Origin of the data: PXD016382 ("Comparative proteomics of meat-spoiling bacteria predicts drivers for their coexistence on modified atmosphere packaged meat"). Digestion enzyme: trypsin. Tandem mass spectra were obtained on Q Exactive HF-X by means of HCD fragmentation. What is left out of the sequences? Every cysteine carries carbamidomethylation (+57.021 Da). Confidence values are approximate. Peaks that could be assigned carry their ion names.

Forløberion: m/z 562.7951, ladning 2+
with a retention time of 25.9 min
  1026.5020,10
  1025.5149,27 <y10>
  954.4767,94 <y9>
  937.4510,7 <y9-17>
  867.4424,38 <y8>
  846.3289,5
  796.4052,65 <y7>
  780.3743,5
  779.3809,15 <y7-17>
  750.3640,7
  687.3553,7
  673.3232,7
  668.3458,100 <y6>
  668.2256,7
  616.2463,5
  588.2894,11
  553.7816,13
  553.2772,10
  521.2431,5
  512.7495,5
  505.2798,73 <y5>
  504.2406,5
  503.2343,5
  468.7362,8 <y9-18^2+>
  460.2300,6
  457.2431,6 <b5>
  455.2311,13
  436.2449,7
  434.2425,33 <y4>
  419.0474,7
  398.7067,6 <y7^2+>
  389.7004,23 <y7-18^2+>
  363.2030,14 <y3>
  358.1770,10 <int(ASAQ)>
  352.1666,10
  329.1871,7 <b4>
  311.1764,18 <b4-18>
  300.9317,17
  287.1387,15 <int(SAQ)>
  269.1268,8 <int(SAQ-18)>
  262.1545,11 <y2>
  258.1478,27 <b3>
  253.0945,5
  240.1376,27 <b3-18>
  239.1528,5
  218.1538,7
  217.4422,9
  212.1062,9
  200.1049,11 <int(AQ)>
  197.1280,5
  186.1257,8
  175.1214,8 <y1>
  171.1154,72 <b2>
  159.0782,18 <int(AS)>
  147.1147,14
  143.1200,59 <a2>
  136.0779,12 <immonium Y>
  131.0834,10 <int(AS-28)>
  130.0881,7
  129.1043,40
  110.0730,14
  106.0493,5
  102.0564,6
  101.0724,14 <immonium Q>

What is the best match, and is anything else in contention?
VASAQYAATSR (99%)

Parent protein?
NlpC/P60 family protein (MX635_08080, A0AAW8R990, Carnobacterium divergens), residues 318 to 328 (not unique: other genes encoding it, 1).

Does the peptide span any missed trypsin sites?
It has none.

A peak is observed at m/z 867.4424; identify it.
m/z 867.4424 is y8: the last 8 residues (AQYAATSR), charge 1+.